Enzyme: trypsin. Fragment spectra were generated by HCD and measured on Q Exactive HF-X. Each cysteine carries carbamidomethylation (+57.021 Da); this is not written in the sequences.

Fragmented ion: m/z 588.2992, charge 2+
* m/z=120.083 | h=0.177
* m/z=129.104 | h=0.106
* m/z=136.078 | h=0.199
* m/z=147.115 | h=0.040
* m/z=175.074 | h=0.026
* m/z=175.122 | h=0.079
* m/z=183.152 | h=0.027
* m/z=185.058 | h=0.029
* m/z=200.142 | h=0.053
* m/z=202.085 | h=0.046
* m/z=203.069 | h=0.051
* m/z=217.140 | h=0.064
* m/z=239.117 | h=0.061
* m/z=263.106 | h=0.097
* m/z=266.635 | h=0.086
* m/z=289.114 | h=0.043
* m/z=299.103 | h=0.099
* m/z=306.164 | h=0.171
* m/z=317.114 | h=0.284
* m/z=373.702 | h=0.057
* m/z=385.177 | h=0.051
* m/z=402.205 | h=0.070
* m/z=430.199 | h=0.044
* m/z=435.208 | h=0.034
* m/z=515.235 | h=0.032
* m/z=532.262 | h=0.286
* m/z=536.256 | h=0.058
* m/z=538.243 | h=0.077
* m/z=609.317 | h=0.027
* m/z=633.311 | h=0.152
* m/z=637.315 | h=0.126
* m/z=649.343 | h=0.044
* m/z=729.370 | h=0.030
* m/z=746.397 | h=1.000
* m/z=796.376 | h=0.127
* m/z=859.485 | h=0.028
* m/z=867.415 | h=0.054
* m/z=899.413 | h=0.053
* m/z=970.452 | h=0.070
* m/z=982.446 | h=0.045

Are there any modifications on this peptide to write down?
No, there is none to report.

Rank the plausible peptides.
DSNIPITEMR 99%

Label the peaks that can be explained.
[(175.074, "a2"), (175.122, "y1"), (185.058, "b2-H2O"), (202.085, "SN internal"), (203.069, "b2"), (299.103, "b3-H2O"), (306.164, "y2"), (317.114, "b3"), (373.702, "y6²⁺"), (402.205, "a4"), (430.199, "b4"), (435.208, "y3"), (536.256, "y4"), (649.343, "y5"), (729.370, "y6-NH3"), (746.397, "y6"), (859.485, "y7")]
Further peaks fit a co-eluting peptide: THNQGVFDAYTPEMR (3+), giving b2 239.117, y4 532.262, b5 538.243, y5 633.311, b6 637.315, y6 796.376, y7 867.415, b8 899.413, b9 970.452, y8 982.446